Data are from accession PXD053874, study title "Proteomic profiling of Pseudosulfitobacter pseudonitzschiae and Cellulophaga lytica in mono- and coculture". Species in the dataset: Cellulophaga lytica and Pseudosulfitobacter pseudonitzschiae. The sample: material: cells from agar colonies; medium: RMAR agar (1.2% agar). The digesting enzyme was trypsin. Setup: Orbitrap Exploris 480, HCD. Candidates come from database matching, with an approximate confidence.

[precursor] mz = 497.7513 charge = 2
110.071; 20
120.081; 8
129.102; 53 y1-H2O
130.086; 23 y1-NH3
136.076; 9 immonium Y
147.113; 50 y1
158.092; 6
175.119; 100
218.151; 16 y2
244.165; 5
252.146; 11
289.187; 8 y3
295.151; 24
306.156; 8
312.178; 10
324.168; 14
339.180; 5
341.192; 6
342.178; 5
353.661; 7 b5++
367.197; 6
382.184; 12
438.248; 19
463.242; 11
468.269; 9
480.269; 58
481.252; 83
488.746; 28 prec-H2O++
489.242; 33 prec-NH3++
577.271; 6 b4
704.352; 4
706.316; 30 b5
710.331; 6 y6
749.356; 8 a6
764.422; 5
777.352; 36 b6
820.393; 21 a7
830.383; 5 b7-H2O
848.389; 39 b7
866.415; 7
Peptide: QRYEEAAK
Posterior probability: 99%
Close rivals: n/a
Modified residues: none | Intensity explained: 46% | Protein match: ATPase AAA-2 domain protein (Celly_2413, F0RHG4) | Position in protein: 466-473 | Observed mass: 993.488 Da | Stretches of unproven order: Q1-R2, Y3-E4